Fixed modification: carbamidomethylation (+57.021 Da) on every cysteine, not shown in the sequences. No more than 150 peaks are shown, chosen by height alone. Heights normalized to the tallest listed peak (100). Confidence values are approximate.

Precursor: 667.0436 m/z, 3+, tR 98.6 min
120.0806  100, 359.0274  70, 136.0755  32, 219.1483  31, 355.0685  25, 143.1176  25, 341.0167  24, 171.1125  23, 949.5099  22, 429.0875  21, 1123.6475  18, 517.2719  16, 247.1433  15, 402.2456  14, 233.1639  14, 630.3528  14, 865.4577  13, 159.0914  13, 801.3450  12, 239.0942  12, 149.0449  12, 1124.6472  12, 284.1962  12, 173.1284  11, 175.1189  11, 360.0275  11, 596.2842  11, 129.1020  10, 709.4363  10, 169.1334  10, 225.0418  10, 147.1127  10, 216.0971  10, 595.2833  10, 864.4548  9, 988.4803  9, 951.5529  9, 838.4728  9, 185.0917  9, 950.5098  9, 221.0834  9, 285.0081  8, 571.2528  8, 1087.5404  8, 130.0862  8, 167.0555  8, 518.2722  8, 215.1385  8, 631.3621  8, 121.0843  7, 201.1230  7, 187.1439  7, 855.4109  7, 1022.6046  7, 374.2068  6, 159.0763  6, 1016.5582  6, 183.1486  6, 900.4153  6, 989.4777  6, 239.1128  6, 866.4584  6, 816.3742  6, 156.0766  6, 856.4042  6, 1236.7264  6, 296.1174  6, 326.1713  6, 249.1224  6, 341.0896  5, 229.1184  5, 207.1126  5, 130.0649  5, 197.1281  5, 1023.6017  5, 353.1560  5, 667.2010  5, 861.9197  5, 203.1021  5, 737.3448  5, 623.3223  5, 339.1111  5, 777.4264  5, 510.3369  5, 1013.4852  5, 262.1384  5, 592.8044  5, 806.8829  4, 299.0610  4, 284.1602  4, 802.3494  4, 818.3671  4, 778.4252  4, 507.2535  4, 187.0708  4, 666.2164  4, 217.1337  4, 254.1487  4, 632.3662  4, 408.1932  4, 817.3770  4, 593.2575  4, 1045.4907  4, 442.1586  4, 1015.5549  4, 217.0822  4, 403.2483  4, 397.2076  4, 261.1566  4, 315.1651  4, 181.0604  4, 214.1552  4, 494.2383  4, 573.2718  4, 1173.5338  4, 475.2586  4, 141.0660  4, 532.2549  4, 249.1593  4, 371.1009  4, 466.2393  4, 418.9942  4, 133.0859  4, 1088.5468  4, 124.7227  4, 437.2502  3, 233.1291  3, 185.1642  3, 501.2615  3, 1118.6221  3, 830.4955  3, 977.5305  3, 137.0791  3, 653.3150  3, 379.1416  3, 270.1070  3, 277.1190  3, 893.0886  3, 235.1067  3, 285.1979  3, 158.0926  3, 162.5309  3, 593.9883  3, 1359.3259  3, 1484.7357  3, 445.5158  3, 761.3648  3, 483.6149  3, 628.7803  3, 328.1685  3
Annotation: Imm-F (120.08), Imm-F isotope (121.08), y1-H2O (129.10), y1-NH3 (130.09), y1 (147.11), y3++ (187.14), a2 (219.15), b2 (247.14), VSQ internal (315.17), y4 (510.34), y6 (709.44), y7 (838.47), y8 (951.55), b9 (977.53), y9 (1022.60), y9 isotope (1023.60), y10 (1123.65), y10 isotope (1124.65), y11 (1236.73)
Matches: {"VFTTVSQITAIEAQHLLK": "98%"}
Modified residues: none
Molecular formula: C91H151N23O27
Error: -3.0 ppm
Backbone bonds with an ion: 10 of 17
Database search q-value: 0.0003
Protein match: Glycogen [starch] synthase, muscle (GYS1, P13807)
Order taken from the database: V1-F2, T3-Q7, A13-Q14

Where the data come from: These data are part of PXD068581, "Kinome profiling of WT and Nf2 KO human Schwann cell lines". The analysed material came from Homo sapiens. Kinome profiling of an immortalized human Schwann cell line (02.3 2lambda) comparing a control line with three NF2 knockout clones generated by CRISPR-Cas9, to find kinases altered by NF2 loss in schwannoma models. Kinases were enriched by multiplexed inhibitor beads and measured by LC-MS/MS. Experimental condition: strain: hTERT ipn02.3 2lambda Schwann cell line; material: cultured Schwann cells; genotype: NF2 knockout; clone: NF2 knockout clone 3; medium: DMEM with 10% fetal bovine serum; extract: multiplexed kinase inhibitor bead (MIB) enrichment. The digestion used trypsin. The measurements used Q Exactive HF as the mass spectrometer and HCD for fragmentation.